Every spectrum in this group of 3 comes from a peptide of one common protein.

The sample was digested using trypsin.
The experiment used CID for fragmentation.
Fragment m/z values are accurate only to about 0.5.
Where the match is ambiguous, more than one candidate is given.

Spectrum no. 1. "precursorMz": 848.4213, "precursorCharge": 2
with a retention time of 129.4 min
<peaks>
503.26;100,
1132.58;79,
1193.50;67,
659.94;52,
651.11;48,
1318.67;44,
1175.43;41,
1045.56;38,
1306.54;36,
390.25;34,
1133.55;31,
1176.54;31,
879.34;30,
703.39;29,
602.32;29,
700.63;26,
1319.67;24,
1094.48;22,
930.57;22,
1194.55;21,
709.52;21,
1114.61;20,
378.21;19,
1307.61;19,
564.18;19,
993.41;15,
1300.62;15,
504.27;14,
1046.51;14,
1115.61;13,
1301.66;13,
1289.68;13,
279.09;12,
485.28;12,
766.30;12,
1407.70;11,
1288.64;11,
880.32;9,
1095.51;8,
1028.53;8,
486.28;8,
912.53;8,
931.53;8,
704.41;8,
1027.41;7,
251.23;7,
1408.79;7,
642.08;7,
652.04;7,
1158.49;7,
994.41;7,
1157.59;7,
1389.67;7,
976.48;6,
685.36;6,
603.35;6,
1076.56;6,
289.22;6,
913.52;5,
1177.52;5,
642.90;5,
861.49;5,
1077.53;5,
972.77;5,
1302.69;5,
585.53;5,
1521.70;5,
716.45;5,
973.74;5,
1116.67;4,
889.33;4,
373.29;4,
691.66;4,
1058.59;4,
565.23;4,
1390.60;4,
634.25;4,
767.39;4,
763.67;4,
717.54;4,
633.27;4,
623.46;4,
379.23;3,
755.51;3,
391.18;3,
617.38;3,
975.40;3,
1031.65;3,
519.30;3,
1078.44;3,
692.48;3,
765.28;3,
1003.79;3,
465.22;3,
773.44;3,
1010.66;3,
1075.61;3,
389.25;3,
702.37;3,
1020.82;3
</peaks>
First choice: DYVWSDLNTVLTNR
Confidence: 99%
Alternative assignments: none
Explained peaks: y2 = 289.22, y3 = 390.25, y4 = 503.26, y5 = 602.32, y6 = 703.39, y8 = 930.57, y9 = 1045.56, y10 = 1132.58, y11 = 1318.67, y11^2 = 659.94, y12^2 = 709.52, b2 = 279.09, b3 = 378.21, b4 = 564.18, b6 = 766.30, b7 = 879.34, b8 = 993.41, b9 = 1094.48, b10 = 1193.50, b11 = 1306.54, b12 = 1407.70, b13 = 1521.70, y4-H2O = 485.28, y6-H2O = 685.36, y8-H2O = 912.53, y9-NH3 = 1028.53, y10-H2O = 1114.61, y11-H2O = 1300.62, b5-H2O = 633.27, b8-H2O = 975.40, b8-NH3 = 976.48, b10-H2O = 1175.43, b11-H2O = 1288.64, b11-NH3 = 1289.68, b12-H2O = 1389.67, a2 = 251.23, b5 or y11-H2O^2 = 651.11, b3 M+1 = 379.23, y3 M+1 = 391.18, y4 M+1 = 504.27, b4 M+1 = 565.23, y5 M+1 = 603.35, y6 M+1 = 704.41, b6 M+1 = 767.39, b7 M+1 = 880.32, y8 M+1 = 931.53, b8 M+1 = 994.41, y9 M+1 = 1046.51, b9 M+1 = 1095.51, y10-H2O M+1 = 1115.61, y10 M+1 = 1133.55, b10-H2O M+1 = 1176.54, b10 M+1 = 1194.55, b11 M+1 = 1307.61, y11 M+1 = 1319.67, b12 M+1 = 1408.79

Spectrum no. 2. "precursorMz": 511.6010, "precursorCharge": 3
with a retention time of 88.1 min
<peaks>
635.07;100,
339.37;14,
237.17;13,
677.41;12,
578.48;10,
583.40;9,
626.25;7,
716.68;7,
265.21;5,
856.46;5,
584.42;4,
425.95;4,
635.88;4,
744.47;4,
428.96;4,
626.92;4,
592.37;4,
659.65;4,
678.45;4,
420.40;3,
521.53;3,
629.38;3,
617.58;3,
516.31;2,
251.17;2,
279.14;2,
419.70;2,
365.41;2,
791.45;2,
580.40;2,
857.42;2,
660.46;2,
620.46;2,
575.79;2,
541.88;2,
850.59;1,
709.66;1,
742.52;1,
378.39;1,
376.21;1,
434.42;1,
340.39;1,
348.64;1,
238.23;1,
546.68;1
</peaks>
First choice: TYLNHLNPEYLR
Confidence: 99%
Alternative assignments: none
Explained peaks: y5 = 677.41, y5^2 = 339.37, y8^2 = 521.53, y9^2 = 578.48, y10^2 = 635.07, y11^2 = 716.68, b2 = 265.21, b5 = 629.38, b7 = 856.46, b7^2 = 428.96, a2 = 237.17, y5 M+1 = 678.45, b7 M+1 = 857.42

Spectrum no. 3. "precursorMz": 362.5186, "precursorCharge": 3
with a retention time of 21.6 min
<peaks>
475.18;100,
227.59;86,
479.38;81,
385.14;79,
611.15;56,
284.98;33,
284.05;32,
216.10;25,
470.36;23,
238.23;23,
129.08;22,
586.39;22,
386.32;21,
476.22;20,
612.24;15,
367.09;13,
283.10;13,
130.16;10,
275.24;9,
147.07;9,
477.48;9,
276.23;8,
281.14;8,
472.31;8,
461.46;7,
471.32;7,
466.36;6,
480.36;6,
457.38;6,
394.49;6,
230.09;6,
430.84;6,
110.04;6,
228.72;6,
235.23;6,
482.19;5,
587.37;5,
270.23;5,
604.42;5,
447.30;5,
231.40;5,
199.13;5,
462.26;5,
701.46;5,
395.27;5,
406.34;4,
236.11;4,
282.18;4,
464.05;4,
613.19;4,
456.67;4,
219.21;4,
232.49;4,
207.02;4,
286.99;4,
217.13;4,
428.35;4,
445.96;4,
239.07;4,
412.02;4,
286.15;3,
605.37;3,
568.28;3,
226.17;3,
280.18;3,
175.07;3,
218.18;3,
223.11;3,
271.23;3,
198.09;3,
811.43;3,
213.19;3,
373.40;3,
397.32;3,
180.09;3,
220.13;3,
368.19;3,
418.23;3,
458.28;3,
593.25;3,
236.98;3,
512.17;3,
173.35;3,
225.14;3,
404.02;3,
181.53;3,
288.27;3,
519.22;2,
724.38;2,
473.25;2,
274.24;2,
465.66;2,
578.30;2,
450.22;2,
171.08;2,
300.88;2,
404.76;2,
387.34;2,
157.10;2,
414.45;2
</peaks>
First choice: HC(+57.02)SPEISKK
Confidence: 99%
Alternative assignments: none
Explained peaks: y1 = 147.07, y2 = 275.24, y4^2 = 238.23, y5 = 604.42, y6 = 701.46, b3 = 385.14, b4 = 482.19, b5 = 611.15, b8^2 = 470.36, y1-H2O = 129.08, b3-H2O = 367.09, y8^2 or y4 = 475.18, b3-H2O M+1 = 368.19, b3 M+1 = 386.32, b5 M+1 = 612.24

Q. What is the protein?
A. Methionine--tRNA ligase (metG, Q6MMA3, Bdellovibrio bacteriovorus).

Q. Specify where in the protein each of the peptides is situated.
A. HCSPEISKK (208-216), TYLNHLNPEYLR (342-353), DYVWSDLNTVLTNR (506-519).

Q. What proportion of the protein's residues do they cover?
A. The peptides include 35 of the 687 residues of the protein (5%).